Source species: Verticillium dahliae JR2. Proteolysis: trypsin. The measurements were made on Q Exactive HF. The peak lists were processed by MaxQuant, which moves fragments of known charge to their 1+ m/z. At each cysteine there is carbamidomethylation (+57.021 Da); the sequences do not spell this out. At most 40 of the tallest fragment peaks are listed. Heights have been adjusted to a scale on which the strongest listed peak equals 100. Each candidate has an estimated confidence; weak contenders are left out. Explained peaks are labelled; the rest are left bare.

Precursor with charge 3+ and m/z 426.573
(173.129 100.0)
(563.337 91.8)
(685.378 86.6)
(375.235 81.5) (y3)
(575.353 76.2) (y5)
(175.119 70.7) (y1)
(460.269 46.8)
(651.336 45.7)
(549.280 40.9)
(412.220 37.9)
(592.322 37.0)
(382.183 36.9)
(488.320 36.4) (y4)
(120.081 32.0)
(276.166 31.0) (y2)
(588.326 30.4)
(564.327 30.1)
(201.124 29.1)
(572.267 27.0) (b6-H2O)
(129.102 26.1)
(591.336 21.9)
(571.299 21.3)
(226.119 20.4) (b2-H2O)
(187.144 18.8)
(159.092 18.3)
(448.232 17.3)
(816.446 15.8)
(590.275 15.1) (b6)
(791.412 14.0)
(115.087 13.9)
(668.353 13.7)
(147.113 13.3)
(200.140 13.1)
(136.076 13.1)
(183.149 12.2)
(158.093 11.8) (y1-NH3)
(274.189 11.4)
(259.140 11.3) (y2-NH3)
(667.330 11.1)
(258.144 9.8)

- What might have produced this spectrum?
  DKTSGTLSLVTR
Estimated confidence: 0.99

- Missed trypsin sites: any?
  After K2; 1 in total.

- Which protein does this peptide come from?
  superoxide dismutase (VDGE_10207, A0A444RYS7), residues 200 to 211; it is shared, with other genes numbering 1.

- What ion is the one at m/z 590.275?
  You are looking at b6 at m/z 590.275, which corresponds to the first 6 residues (DKTSGT), charge 1+.

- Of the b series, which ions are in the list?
  b6.